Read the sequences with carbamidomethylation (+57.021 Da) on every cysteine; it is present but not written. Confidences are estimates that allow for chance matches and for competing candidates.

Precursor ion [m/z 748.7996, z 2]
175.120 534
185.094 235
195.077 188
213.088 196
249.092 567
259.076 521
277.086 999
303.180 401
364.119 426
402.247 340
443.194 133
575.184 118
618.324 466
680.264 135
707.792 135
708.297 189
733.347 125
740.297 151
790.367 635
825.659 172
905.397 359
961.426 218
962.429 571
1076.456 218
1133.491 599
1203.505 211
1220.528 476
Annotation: 175.12 (y(1)) | 303.18 (y(2)) | 402.25 (y(3)) | 618.32 (y(5)) | 733.35 (y(6)) | 790.37 (y(7)) | 905.40 (y(8)) | 962.43 (y(9)) | 1076.46 (y(10)) | 1133.49 (y(11)) | 1220.53 (y(12)) | 277.09 (b(2)) | 364.12 (b(3)) | 1203.51 (y(12)-17) | 213.09 (b(2)-64) | 259.08 (b(2)-18) | 575.18 (b(6)-17) | 249.09 (a(2)) | 740.30 (p-17(2+))
Best candidate: M[+15.9949]ESGNGN[+0.9840]GDSEVQR (probable)
Mods: oxidation on M1 and deamidation on N7 | Calculated mass: 1495.5845 Da | Intensity explained: 85% | Bond coverage: 11 of 13 | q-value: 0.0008 | Order not fixed by the main ion series: M1-E2, S10-E11

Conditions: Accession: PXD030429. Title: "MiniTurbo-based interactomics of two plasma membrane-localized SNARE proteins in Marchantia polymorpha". Species sampled: Marchantia polymorpha. Digestion was done with trypsin. Instrument used: Q Exactive. Fragmentation used: HCD.